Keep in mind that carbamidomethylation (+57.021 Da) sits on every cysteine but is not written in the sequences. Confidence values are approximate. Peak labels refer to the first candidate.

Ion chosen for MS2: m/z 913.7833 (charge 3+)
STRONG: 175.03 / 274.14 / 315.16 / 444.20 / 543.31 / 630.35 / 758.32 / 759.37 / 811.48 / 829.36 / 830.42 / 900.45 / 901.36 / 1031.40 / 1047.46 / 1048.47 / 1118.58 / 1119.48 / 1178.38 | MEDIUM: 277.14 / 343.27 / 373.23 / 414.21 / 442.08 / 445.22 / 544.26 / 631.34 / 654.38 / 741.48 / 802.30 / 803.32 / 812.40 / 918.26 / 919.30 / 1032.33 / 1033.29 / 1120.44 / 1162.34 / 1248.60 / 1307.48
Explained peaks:
175.03  y1
274.14  y2
373.23  y3
444.20  y4
543.31  y5
630.35  y6
758.32  y7
829.36  y8
900.45  y9
1047.46  y10
1118.58  y11
803.32  b8
918.26  b9
1031.40  b10
1178.38  b11
1307.48  b12
654.38  b12^2
442.08  b5-H2O
802.30  b15-H2O^2
811.48  b15^2 or y8-H2O
445.22  y4 M+1
544.26  y5 M+1
631.34  y6 M+1
759.37  y7 M+1
830.42  y8 M+1
901.36  y9 M+1
1032.33  b10 M+1
1048.47  y10 M+1
1119.48  y11 M+1
Candidates, best first:
1) AGMTVDDIDLFEANEAFAAQSVAVVR, 0.99
Elemental formula: C119H187N31O41S
Calculated monoisotopic mass: 2738.3221 Da
Precursor mass error: +2.2 ppm
Cleavages seen: 16 of 25
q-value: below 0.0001
Source protein: Acetyl-CoA acetyltransferase (HMPREF0389_00745, D6GPX2)

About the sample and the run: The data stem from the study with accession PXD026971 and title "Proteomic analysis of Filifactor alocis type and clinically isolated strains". Taxonomy: Filifactor alocis. Conditions of this sample: material: cells; medium: fastidious anaerobe agar; time: 3 days; extract: tryptic digest (PreOmics iST). Proteins were digested with trypsin. Fragment spectra were generated by HCD and measured on Orbitrap Fusion. Low-resolution MS/MS; allow 0.5 m/z on fragment masses.